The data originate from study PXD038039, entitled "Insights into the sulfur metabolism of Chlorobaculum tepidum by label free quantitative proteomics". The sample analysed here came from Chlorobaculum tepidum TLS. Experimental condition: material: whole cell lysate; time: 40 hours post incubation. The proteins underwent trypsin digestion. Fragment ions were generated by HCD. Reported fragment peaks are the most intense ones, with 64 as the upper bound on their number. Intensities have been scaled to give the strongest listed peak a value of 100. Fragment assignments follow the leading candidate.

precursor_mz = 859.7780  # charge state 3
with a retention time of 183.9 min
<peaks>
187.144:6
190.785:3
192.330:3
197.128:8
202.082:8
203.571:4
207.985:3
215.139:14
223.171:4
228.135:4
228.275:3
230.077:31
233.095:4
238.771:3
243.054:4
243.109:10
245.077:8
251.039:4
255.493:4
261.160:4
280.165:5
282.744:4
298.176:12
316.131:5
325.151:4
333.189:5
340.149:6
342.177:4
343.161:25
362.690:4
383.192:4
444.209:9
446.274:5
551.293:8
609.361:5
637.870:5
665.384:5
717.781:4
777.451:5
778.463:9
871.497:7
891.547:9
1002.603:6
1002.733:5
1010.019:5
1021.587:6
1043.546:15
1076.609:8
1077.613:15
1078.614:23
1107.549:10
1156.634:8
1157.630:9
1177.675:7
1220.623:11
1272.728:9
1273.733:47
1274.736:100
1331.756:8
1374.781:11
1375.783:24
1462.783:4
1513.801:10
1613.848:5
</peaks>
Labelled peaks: 446.274 y4, 1107.549 y10, 1220.623 y11, 1462.783 y13, 215.139 b2, 871.497 y8-CH4SO, 1043.546 y10-CH4SO, 1156.634 y11-CH4SO, 197.128 b2-H2O, 298.176 b3-H2O, 187.144 a2, 1157.630 y11-CH4SO isotope
Hits:
1. ITTMLNQVVDEILGDDM(ox)KVTGIR [tentative]
Precursor neutral mass: 2576.312 Da